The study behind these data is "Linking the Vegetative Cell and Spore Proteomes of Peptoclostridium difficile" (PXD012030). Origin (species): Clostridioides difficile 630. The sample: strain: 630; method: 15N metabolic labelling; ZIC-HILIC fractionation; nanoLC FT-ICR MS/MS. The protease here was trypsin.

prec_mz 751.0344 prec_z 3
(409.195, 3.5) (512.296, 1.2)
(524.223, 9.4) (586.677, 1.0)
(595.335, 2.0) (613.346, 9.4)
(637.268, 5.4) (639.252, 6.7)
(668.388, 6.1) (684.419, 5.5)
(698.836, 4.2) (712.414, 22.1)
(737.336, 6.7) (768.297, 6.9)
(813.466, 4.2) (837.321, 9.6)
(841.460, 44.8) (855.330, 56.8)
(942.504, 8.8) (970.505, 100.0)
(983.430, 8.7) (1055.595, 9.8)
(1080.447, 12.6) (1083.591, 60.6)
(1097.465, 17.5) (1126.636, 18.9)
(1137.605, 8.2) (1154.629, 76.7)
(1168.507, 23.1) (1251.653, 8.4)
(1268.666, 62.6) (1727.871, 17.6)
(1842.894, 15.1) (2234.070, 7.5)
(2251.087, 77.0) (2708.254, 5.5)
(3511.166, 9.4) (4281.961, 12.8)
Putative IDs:
* RAGINTVEELANKSEDDMMK (0.99)
Elemental formula: C91H155N27O35S2 | Bonds covered: 13 of 19 | Protein match: DNA-directed RNA polymerase subunit alpha (rpoA, Q18CI5) | Species: Clostridioides difficile | Neutral mass: 2250.081 Da | Stretches of unproven order: R1-N5, M18-K20
Peaks accounted for: 409.195 = y3, 512.296 = b5, 524.223 = y4, 595.335 = b6-H2O, 613.346 = b6, 639.252 = y5, 684.419 = a7, 712.414 = b7, 768.297 = y6, 813.466 = a8, 837.321 = y7-H2O, 841.460 = b8, 855.330 = y7, 942.504 = a9, 970.505 = b9, 983.430 = y8, 1055.595 = a10, 1080.447 = y9-NH3, 1083.591 = b10, 1097.465 = y9, 1126.636 = a11, 1137.605 = b11-NH3, 1154.629 = b11, 1168.507 = y10, 1251.653 = b12-NH3, 1268.666 = b12, 1727.871 = b16, 1842.894 = b17, 2251.087 = p